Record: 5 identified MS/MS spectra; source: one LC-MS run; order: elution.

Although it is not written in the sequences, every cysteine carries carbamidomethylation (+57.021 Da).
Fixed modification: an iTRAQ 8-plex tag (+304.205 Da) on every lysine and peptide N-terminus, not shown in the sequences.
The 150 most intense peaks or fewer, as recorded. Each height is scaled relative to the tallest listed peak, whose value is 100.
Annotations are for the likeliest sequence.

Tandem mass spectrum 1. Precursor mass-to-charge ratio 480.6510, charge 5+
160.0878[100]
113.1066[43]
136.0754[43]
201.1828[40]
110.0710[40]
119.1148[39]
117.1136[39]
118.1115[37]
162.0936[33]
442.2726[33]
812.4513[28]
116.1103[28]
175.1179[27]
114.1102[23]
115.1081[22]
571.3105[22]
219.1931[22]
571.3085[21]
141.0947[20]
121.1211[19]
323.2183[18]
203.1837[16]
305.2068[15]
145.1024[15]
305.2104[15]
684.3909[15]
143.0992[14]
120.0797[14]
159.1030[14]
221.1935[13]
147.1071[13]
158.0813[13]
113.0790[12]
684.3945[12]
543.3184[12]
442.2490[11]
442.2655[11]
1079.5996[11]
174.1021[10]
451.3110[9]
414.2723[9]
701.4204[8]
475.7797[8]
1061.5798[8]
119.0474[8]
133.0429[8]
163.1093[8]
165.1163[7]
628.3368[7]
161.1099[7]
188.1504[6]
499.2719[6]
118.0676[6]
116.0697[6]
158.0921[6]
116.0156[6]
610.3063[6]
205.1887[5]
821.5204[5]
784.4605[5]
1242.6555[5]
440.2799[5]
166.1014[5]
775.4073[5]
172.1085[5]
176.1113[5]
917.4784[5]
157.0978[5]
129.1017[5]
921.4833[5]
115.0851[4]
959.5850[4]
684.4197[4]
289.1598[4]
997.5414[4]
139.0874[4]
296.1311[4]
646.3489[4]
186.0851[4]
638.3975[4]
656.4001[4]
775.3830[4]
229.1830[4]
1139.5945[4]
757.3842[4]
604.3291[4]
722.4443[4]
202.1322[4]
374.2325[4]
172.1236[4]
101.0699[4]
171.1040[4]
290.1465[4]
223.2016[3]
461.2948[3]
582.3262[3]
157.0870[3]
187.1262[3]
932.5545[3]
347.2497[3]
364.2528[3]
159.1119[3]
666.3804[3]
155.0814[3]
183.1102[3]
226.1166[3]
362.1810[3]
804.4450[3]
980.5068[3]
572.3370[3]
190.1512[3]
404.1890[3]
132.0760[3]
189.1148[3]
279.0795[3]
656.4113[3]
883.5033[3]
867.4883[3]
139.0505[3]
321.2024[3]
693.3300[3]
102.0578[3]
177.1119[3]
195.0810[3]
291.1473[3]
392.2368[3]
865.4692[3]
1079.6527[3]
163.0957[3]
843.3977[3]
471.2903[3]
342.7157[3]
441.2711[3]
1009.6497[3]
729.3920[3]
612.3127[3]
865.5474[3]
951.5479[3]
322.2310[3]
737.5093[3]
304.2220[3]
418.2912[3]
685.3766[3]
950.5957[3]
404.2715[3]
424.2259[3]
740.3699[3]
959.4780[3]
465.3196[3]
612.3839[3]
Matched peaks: y1 (175.1179); y2 (290.1465); y3 (722.4443); y4 (821.5204); y5^2 (475.7797); y6 (1079.5996); y7 (1242.6555); y12^3 (610.3063); b1 (442.2726); b2 (571.3105); b3 (684.3945); b4 (812.4513); b5 (883.5033); b5^2 (442.2490); b6 (997.5414); b6^2 (499.2719); y1-NH3 (158.0921); y5-H2O (932.5545); y6-H2O (1061.5798); y8-NH3^2 (693.3300); b3-H2O (666.3804); b5-H2O (865.4692); b6-NH3 (980.5068); a1 (414.2723); a2 (543.3184); a3 (656.4001); a4 (784.4605); imm Q (101.0699); imm H (110.0710); imm C(cam) (133.0429); imm Y (136.0754); cleaved tag (305.2104); reporter ion (113.1066); reporter ion (114.1102); reporter ion (115.1081); reporter ion (116.1103); reporter ion (117.1136); reporter ion (118.1115); reporter ion (119.1148); reporter ion (121.1211)
Call: HELQANCYEEVKDR (0.99)
Modified residues: only the fixed ones
Calculated mass: 2398.2161 Da
Mass error: +1.1 ppm
Share of listed intensity explained: 44%

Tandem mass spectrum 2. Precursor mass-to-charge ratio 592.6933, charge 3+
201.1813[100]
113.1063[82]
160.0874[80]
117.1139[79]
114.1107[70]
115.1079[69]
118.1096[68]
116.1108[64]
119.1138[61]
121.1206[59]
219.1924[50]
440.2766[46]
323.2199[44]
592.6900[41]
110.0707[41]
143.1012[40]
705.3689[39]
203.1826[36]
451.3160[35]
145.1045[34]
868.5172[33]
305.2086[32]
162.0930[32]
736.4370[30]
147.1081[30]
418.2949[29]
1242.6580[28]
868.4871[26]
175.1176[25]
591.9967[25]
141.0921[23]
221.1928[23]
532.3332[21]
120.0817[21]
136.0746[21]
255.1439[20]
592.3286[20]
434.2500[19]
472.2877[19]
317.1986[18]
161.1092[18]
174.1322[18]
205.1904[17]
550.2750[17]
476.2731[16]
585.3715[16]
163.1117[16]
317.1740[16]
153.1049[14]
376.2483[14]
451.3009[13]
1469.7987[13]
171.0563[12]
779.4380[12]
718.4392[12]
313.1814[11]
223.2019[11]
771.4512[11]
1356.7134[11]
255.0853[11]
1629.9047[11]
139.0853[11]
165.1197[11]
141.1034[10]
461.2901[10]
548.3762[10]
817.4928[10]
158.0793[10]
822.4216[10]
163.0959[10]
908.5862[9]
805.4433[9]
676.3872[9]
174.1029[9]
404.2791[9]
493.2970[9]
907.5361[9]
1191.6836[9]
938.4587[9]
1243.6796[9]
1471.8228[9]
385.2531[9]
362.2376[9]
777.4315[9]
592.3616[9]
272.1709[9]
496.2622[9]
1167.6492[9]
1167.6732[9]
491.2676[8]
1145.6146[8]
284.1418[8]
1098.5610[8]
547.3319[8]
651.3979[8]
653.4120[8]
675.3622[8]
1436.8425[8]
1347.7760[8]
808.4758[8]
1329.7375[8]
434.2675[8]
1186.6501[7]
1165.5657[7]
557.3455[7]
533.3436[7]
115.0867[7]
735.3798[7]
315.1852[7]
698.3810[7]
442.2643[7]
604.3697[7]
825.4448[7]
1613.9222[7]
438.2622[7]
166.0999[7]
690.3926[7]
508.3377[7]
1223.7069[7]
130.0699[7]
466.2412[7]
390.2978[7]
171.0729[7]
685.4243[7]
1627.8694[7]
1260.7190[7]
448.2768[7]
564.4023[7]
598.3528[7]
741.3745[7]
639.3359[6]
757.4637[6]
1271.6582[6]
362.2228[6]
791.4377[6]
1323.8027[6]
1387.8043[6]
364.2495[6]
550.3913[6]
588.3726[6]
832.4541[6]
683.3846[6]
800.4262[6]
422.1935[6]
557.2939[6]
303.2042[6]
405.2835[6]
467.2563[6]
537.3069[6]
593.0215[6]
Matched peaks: y1 (175.1176); y2 (272.1709); y3 (385.2531); y4 (472.2877); y5 (585.3715); y6 (771.4512); y7 (868.5172); b1 (362.2376); b2 (476.2731); b3 (908.5862); y2-NH3 (255.1439); a2 (448.2768); reporter ion (113.1063); reporter ion (114.1107); reporter ion (115.1079); reporter ion (116.1108); reporter ion (117.1139); reporter ion (118.1096); reporter ion (119.1138); reporter ion (121.1206)
Call: GNKPWISLPR (0.90)
Modified residues: only the fixed ones
Calculated mass: 1775.0667 Da
Mass error: -4.9 ppm
Share of listed intensity explained: 28%

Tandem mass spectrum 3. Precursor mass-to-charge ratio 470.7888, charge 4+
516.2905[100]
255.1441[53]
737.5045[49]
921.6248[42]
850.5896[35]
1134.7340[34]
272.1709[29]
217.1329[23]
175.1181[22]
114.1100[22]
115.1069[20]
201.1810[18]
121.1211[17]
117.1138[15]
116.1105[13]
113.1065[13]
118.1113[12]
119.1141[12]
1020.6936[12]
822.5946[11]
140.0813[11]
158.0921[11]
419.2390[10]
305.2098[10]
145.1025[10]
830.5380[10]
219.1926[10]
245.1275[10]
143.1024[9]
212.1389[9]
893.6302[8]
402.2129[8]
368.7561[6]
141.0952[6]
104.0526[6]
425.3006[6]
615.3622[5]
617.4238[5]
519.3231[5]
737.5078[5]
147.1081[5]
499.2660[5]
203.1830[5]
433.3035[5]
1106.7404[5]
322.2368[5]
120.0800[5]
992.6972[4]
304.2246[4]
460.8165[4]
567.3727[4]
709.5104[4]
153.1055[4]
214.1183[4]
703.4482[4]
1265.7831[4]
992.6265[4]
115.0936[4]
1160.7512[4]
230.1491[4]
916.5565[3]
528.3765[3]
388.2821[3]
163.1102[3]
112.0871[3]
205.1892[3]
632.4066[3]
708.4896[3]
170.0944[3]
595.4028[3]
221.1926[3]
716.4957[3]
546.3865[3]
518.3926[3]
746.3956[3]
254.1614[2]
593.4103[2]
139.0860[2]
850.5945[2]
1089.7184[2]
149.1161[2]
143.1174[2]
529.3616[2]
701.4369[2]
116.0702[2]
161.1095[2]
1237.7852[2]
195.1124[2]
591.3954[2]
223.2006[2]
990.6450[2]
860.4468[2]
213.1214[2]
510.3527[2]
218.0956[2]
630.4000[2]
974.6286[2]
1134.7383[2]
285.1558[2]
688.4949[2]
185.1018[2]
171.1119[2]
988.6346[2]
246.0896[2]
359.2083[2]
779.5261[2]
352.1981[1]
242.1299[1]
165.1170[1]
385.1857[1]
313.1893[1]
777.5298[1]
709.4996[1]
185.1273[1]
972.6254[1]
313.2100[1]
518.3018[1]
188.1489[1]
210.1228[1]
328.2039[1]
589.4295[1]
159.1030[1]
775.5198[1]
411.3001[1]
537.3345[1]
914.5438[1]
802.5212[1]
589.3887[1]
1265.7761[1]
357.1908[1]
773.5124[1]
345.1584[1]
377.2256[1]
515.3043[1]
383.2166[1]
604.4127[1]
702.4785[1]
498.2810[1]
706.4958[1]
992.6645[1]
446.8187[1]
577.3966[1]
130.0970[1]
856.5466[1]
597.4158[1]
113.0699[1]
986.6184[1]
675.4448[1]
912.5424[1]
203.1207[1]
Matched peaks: y1 (175.1181); y2 (272.1709); y3 (419.2390); y3^2 (210.1228); y4 (516.2905); y5 (615.3622); y6 (746.3956); y7 (860.4468); b1 (737.5078); b2 (850.5945); b3 (921.6248); b4 (1020.6936); b5 (1134.7383); b6 (1265.7831); y1-NH3 (158.0921); y2-H2O (254.1614); y2-NH3 (255.1441); y3-NH3 (402.2129); y4-H2O (498.2810); y4-NH3 (499.2660); a1 (709.5104); a2 (822.5946); a3 (893.6302); a4 (992.6972); a5 (1106.7404); a6 (1237.7852); internal-AV-CO (143.1174); internal-AV (171.1119); internal-LA (185.1273); internal-VN (214.1183); internal-PF-CO (217.1329); internal-NM-CO (218.0956); internal-PF (245.1275); internal-NM (246.0896); internal-AVN (285.1558); internal-VNM (345.1584); imm M (104.0526); imm R-NH3 (112.0871); cleaved tag (305.2098); reporter ion (113.1065); reporter ion (114.1100); reporter ion (115.1069); reporter ion (116.1105); reporter ion (117.1138); reporter ion (118.1113); reporter ion (119.1141); reporter ion (121.1211)
Call: KLAVNMVPFPR (0.99)
Modified residues: only the fixed ones
Calculated mass: 1879.1327 Da
Mass error: -3.5 ppm
Share of listed intensity explained: 57%

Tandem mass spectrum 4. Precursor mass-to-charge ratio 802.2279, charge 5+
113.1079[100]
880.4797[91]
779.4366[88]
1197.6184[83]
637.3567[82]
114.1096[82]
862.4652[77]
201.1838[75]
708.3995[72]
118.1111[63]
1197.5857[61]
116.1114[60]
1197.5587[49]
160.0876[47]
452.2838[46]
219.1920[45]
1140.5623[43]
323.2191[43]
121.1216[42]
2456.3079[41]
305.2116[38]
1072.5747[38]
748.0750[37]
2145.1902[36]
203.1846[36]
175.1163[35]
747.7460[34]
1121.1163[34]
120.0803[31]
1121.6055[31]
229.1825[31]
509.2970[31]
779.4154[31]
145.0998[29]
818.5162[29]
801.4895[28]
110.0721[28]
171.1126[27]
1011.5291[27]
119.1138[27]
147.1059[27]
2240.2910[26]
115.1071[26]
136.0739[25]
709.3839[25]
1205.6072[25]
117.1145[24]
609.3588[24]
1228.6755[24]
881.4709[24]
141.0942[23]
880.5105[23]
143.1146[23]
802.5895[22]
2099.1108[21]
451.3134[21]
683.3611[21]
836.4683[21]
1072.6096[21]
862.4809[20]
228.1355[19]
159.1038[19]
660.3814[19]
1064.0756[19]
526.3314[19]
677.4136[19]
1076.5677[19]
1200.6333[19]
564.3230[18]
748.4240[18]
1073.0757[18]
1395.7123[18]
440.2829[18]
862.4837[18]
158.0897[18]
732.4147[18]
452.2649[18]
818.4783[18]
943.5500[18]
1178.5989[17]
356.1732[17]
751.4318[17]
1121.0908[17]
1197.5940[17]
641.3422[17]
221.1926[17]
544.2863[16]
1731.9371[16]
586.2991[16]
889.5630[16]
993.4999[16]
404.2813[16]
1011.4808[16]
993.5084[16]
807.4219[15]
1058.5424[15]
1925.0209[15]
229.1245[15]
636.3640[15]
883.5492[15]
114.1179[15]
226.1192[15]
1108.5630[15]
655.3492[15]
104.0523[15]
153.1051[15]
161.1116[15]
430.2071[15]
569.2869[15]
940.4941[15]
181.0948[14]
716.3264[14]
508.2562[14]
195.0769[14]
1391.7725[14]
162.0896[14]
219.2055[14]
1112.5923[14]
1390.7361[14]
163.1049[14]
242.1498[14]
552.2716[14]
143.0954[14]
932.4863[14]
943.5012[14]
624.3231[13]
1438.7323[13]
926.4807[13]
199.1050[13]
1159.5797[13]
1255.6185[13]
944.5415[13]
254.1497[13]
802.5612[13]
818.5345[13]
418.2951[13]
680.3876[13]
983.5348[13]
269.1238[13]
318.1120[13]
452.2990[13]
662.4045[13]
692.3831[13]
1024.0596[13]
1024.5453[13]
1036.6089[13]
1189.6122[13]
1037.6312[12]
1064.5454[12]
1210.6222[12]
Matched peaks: y1 (175.1163); y4 (818.5162); y5 (889.5630); y6 (1036.6089); y16^2 (1024.0596); y17^2 (1072.5747); y18^2 (1121.1163); y18^3 (747.7460); y21 (2456.3079); y21^2 (1228.6755); b1 (452.2838); b2 (509.2970); b3 (637.3567); b4 (708.3995); b5 (779.4366); b6 (880.4797); b7 (1011.5291); b8 (1140.5623); b9 (1197.5857); b12 (1438.7323); y1-NH3 (158.0897); y17-NH3^2 (1064.0756); y18-NH3^2 (1112.5923); b6-H2O (862.4652); b7-H2O (993.5084); a3 (609.3588); a7 (983.5348); internal-APG (226.1192); internal-GIG (228.1355); internal-IGA (242.1498); internal-MEG (318.1120); internal-PAFN (430.2071); internal-PPAFNR (683.3611); imm M (104.0523); cleaved tag (305.2116); reporter ion (113.1079); reporter ion (114.1096); reporter ion (114.1179); reporter ion (115.1071); reporter ion (116.1114); reporter ion (117.1145); reporter ion (118.1111); reporter ion (119.1138); reporter ion (121.1216); y18^3 isotope (748.0750); y17^2 isotope (1073.0757)
Call: FGQAATMEGIGAIGGTPPAFNRPAPGAEFAPNKR (0.90)
Modified residues: only the fixed ones
Calculated mass: 4006.1097 Da
Mass error: -1.6 ppm
Share of listed intensity explained: 44%

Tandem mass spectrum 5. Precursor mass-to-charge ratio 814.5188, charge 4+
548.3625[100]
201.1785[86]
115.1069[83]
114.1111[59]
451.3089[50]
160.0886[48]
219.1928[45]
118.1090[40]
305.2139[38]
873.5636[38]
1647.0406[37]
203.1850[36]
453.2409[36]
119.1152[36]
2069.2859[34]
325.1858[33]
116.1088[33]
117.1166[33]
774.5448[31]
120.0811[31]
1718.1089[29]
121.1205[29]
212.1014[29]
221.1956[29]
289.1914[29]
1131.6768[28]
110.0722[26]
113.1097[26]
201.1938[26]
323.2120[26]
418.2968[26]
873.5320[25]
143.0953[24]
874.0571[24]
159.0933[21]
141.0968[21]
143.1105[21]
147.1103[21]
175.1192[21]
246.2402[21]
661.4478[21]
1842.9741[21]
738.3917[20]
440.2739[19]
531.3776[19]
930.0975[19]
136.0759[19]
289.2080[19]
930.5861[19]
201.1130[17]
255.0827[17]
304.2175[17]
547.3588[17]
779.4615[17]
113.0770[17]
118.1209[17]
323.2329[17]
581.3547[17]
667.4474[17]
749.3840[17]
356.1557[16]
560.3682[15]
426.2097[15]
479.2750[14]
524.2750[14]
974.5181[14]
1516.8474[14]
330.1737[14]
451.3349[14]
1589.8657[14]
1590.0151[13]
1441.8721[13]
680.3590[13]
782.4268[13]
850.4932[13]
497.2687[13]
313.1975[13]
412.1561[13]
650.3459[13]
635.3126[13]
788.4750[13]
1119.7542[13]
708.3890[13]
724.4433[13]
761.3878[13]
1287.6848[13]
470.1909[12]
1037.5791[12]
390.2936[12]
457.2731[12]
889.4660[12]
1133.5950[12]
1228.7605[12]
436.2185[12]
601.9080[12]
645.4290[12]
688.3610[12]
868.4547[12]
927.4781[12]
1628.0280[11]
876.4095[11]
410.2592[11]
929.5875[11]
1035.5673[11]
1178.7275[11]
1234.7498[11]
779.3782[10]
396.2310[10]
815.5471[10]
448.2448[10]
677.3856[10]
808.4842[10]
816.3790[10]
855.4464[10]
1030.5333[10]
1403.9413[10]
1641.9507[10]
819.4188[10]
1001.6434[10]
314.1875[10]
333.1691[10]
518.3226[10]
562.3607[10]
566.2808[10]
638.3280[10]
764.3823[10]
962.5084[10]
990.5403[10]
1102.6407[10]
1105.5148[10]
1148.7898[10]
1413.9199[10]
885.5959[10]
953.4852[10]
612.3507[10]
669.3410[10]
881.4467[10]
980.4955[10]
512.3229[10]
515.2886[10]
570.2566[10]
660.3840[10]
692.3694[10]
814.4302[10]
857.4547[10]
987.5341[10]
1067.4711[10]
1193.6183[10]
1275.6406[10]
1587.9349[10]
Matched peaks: y1 (451.3089); y2 (548.3625); y3 (661.4478); y4 (774.5448); b1 (418.2968); b2 (531.3776); b5 (1119.7542); b7^2 (667.4474); b10 (1590.0151); b11 (1647.0406); b12^2 (873.5636); b13^2 (930.0975); b6-H2O^2 (601.9080); a1 (390.2936); p^2 (1628.0280); cleaved tag (305.2139); reporter ion (113.1097); reporter ion (114.1111); reporter ion (115.1069); reporter ion (116.1088); reporter ion (117.1166); reporter ion (118.1090); reporter ion (118.1209); reporter ion (119.1152); reporter ion (121.1205)
Call: LLGKVTIAQGGVLPNIQAVLLPK (0.99)
Modified residues: only the fixed ones
Calculated mass: 3254.0622 Da
Mass error: -4.9 ppm
Share of listed intensity explained: 29%

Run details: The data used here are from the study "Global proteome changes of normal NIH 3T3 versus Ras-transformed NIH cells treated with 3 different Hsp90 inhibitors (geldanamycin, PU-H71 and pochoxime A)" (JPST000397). Sample species: Mus musculus. Cell pellets after 24 h inhibitor or DMSO treatment; tryptic digestion, iTRAQ 8-plex labelling, peptide fractionation, LC-MS/MS on TripleTOF 5600, quantification with ProteinPilot. Experimental condition: material: cultured fibroblast cells; time: 24 h treatment; medium: DMEM with 10% fetal bovine serum; mixed in run: normal NIH-3T3 and Ras-transformed NIH-3T3 cells treated with vehicle (DMSO), geldanamycin, PU-H71 or pochoxime A. Proteolysis: trypsin. The data come from TripleTOF 5600.